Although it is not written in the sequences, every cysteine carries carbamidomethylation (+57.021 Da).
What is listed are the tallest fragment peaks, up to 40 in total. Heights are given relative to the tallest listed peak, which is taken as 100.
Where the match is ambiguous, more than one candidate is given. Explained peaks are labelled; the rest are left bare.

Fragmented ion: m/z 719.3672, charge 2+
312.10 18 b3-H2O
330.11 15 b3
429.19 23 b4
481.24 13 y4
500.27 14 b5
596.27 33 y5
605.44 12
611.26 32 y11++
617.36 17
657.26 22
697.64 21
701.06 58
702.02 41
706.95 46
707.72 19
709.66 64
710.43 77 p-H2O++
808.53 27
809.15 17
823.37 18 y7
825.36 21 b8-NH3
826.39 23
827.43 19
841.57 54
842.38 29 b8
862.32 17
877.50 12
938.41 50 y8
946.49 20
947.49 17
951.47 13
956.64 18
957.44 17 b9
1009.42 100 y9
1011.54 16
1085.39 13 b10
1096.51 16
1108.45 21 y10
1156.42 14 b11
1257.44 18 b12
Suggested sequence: DTLVADNLDQATR(+6)
Probability correct: 0.99
Alternatives: none
Molecular formula: C52[13C]6H98N18O24 | Calculated mass: 1436.7203 Da | Mass error: -0.3 ppm | Intensity explained: 48% | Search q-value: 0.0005 | Protein: Structural maintenance of chromosomes protein 4 (SMC4, Q9NTJ3) | Measured neutral mass: 1436.720 Da

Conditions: Origin (species): Homo sapiens. SILAC-labelled 293T cells transfected with tagged constructs; streptavidin affinity purification; pooled samples on SDS-PAGE, in-gel trypsin digestion; nanoLC C18 reversed phase, Orbitrap Velos Pro, data-dependent Top20 CID. Recorded for this sample: strain: 293T; material: cell lysate; extract: streptavidin affinity purification. The proteins had been digested by trypsin. The instrument in this experiment was LTQ Orbitrap Velos. Fragment tolerance: 0.5 m/z.